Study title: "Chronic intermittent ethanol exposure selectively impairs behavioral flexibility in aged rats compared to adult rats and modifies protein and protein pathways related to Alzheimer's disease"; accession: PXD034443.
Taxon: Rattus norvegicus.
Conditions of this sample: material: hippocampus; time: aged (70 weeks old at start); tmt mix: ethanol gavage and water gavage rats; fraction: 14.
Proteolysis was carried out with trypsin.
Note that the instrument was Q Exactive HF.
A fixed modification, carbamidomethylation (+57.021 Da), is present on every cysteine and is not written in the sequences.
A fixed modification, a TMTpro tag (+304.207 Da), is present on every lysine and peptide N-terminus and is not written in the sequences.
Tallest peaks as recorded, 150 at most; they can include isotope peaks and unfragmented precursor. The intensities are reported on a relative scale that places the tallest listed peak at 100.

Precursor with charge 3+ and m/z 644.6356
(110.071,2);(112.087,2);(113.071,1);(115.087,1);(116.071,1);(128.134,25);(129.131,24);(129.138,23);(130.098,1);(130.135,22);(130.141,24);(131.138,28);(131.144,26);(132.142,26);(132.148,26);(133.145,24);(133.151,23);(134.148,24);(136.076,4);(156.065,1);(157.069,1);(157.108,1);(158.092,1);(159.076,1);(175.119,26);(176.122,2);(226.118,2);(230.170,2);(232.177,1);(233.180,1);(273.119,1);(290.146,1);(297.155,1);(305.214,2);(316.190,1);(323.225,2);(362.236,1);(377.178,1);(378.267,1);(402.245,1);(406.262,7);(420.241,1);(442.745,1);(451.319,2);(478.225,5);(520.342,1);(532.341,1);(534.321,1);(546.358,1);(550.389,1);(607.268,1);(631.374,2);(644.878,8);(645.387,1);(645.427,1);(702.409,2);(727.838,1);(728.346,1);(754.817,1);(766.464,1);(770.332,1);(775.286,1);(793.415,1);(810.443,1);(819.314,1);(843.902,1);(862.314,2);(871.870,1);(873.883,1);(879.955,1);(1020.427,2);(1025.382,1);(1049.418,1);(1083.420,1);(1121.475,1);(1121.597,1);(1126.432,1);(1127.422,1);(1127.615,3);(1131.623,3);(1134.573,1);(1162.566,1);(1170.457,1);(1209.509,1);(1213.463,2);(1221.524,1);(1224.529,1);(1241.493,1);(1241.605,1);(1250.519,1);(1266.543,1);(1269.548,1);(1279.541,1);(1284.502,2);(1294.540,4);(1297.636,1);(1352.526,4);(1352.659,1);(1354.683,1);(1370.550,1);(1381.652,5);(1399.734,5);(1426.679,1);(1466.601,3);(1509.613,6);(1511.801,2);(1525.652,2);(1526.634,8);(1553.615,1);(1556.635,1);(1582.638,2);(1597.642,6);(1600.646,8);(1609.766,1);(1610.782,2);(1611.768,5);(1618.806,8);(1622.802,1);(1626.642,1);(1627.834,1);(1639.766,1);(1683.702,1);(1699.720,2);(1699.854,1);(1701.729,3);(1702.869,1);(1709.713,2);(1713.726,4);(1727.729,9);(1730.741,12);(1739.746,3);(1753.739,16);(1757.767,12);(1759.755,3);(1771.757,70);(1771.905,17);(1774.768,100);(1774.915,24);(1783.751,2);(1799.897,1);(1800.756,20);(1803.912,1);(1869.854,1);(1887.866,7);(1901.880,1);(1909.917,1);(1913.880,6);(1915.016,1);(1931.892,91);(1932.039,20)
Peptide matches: no peptide assigned